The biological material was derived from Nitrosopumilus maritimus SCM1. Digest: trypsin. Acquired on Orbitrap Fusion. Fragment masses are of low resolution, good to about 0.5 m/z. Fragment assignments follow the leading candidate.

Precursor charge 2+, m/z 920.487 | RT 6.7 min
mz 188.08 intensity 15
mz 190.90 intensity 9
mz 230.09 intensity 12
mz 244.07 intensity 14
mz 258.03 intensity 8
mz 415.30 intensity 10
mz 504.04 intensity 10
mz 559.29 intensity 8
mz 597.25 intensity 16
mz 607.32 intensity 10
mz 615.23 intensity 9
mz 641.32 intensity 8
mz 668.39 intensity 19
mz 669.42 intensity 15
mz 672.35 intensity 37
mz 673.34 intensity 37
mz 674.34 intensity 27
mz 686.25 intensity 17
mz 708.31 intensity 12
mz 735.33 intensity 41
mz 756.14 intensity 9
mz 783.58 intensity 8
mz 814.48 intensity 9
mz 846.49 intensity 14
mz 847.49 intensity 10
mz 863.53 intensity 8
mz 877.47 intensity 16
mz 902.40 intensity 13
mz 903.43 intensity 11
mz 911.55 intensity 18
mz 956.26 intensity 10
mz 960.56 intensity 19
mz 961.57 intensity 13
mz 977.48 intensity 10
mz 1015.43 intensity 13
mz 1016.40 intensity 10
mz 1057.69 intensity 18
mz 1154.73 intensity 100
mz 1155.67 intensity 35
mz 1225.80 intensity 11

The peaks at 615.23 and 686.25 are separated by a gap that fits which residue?
The two peaks differ by 71.02; this matches alanine (A), residue mass 71.04.

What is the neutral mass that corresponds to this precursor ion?
By the relation M = (m/z − 1.00728) × 2, M is 1838.959 Da.

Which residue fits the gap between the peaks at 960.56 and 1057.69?
Gap: 97.13 | Match: proline (P) | Residue mass: 97.05

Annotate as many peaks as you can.
230.09 → a2
244.07 → y2
258.03 → b2
597.25 → b5-18
615.23 → b5
668.39 → b6-18
686.25 → b6
783.58 → b7
846.49 → y8-17
863.53 → y8
911.55 → parent-18^2+
960.56 → y9
961.57 → y9 iso1
977.48 → b9
1057.69 → y10
1154.73 → y11
1155.67 → y11 iso1
1225.80 → y12

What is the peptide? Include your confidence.
EQTQQAPPPPPEPAKPK
Reliability: very high, 99%

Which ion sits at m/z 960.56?
What appears at m/z 960.56 is y9, namely the last 9 residues (PPPEPAKPK), charge 1+.

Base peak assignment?
m/z 1154.73 represents y11, namely the last 11 residues (PPPPPEPAKPK), charge 1+.

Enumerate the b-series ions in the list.
b2, b5, b6, b7 and b9.

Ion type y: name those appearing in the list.
y2, y8, y9, y10, y11 and y12.